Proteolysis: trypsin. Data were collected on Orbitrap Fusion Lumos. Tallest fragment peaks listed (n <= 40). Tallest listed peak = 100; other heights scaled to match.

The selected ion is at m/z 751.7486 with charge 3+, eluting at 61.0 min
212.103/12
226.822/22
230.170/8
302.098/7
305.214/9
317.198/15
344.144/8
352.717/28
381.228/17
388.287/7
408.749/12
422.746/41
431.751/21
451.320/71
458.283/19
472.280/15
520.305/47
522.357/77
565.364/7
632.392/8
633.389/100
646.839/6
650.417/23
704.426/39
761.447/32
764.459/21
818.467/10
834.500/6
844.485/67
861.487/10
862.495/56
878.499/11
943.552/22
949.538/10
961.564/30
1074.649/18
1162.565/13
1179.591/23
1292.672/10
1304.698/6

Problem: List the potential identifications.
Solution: (+304.21)-SGALAGTVLN(+0.98)DANNQAK(+304.21) (confidence 90%)

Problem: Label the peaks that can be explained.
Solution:
y1: 451.320
y2: 522.357
y3: 650.417
y4: 764.459
y5: 878.499
y6: 949.538
y8: 1179.591
y9: 1292.672
y9++: 646.839
b3: 520.305
b4: 633.389
b5: 704.426
b6: 761.447
b7: 862.495
b8: 961.564
b9: 1074.649
b11: 1304.698
y3-NH3++: 317.198
y8-NH3: 1162.565
b7-H2O: 844.485
b8-H2O: 943.552
a7: 834.500
internal N(+0.98)DA: 302.098
internal LN(+0.98)D: 344.144
intact tag: 305.214